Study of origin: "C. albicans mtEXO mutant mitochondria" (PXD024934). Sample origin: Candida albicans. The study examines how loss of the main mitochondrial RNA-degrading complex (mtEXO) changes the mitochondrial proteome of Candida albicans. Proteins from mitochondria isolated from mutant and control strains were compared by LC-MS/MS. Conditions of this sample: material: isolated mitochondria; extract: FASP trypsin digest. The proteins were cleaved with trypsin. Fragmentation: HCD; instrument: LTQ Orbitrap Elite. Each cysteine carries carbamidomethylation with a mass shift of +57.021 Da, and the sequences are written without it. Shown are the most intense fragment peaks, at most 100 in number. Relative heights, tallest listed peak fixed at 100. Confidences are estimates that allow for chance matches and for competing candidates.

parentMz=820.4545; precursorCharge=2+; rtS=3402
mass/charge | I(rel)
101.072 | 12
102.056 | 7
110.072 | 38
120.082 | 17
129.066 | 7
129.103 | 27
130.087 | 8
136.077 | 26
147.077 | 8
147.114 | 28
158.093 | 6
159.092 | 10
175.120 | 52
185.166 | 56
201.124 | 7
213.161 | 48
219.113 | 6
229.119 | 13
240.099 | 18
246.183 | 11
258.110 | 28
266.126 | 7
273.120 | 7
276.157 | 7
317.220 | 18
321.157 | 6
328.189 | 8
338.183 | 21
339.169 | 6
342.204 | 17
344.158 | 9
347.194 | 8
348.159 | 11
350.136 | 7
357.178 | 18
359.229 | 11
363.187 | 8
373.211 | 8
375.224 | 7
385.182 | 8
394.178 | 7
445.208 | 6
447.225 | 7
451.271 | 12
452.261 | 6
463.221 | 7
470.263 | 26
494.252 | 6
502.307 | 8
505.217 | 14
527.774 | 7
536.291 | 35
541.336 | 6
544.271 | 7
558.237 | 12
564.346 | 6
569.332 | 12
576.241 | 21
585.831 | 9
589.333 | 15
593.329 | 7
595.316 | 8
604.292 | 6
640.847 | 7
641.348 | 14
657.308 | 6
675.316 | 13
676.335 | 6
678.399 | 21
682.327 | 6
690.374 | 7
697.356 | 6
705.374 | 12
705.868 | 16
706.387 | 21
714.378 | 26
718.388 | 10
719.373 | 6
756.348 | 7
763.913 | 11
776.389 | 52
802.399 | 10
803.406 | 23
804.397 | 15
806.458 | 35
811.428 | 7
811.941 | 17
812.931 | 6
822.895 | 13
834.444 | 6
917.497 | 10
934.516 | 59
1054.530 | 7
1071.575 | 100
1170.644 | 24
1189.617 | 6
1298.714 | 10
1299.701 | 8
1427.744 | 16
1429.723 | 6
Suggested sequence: LVEQVHQQNLIYR [99%]
Error: +6.3 ppm | Intensity explained: 60% | From protein: non-specific serine/threonine protein kinase (YCK22, A0A1D8PI35) | Protein positions: 130-142 | Taxon: Candida albicans | Neutral mass: 1638.894 Da | Order taken from the database: none
Peaks accounted for: immonium Q 101.072, immonium E 102.056, immonium H 110.072, immonium Y 136.077, y1-NH3 158.093, y1 175.120, a2 185.166, VE-CO internal 201.124, b2 213.161, VE internal 229.119, EQ-H2O internal 240.099, EQ internal 258.110, HQ internal 266.126, y2-NH3 321.157, y2 338.183, VEQ-H2O internal 339.169, b3 342.204, VEQ internal 357.178, y3 451.271, b4 470.263, y8-NH3^2 527.774, y8^2 536.291, a5 541.336, y4 564.346, b5 569.332, y9^2 585.831, b10^2 595.316, y10-NH3^2 641.348, y5 678.399, y11-H2O^2 705.374, y11-NH3^2 705.868, b6 706.387, y11^2 714.378, y12^2 763.913, y6 806.458, parent-NH3^2 811.941, b7 834.444, y7-NH3 917.497, y7 934.516, y8 1071.575, y9 1170.644, y10 1298.714, y11 1427.744